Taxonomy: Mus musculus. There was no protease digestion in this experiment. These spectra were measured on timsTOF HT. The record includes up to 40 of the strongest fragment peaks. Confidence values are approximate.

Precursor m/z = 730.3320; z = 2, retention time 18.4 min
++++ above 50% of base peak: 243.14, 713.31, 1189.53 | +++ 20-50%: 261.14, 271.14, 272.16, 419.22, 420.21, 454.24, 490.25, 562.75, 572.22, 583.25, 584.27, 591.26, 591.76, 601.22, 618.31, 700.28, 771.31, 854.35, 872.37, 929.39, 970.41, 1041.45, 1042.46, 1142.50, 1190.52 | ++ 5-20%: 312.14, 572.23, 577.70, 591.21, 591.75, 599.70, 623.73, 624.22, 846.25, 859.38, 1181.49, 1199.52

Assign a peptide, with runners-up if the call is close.
GGGVPTDEEQATGLE (99%)

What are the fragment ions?
y2 (261.14), b4 (271.14), y4 (419.22), y5 (490.25), b7 (584.27), y6 (618.31), PTDEEQ internal (700.28), b8 (713.31), y8-NH3 (859.38), b10 (970.41), b11 (1041.45), b12 (1142.50), y11 (1189.53), b13 (1199.52)

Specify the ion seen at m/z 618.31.
The ion y6 accounts for m/z 618.31: the last 6 residues (QATGLE), charge 1+.

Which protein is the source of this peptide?
Cytochrome c oxidase subunit 5B, mitochondrial (Cox5b, P19536), residues 33 to 47; number of other genes with the same peptide: 1.

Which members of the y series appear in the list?
y2, y4, y5, y6 and y11.